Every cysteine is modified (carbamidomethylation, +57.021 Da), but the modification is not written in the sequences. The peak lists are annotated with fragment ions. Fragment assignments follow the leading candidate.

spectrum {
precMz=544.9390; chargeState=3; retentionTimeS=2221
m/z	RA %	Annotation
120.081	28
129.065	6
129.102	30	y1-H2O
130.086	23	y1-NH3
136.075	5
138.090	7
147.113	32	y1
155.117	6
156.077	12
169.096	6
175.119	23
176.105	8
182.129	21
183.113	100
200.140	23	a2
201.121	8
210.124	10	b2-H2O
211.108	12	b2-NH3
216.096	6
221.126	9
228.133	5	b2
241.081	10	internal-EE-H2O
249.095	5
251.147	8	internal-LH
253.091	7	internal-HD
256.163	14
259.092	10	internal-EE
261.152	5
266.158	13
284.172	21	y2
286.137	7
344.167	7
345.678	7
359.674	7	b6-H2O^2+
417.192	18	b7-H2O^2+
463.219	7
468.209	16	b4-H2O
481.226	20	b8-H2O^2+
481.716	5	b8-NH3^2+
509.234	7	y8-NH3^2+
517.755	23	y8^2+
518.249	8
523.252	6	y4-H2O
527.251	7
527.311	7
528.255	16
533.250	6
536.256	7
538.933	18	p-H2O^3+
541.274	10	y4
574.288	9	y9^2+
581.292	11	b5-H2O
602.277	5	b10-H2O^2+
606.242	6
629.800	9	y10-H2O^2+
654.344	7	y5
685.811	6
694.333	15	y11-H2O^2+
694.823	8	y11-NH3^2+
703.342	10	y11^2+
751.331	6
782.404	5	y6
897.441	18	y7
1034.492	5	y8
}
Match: QVEELHDQIEQHK
Reliability: 0.99
Lower-ranked matches: none in contention
Elemental formula: C69H109N21O25
Calculated mass: 1631.7903 Da
Mass error: +2.9 ppm
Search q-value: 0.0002
Organism: Caenorhabditis elegans
Precursor neutral mass: 1631.795 Da
Order taken from the database: Q1-V2, E10-Q11

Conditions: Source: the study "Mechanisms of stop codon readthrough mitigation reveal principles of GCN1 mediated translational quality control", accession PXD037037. The study's record names Caenorhabditis elegans and Homo sapiens. Digested with trypsin. How were the spectra acquired? On Q Exactive HF, using HCD.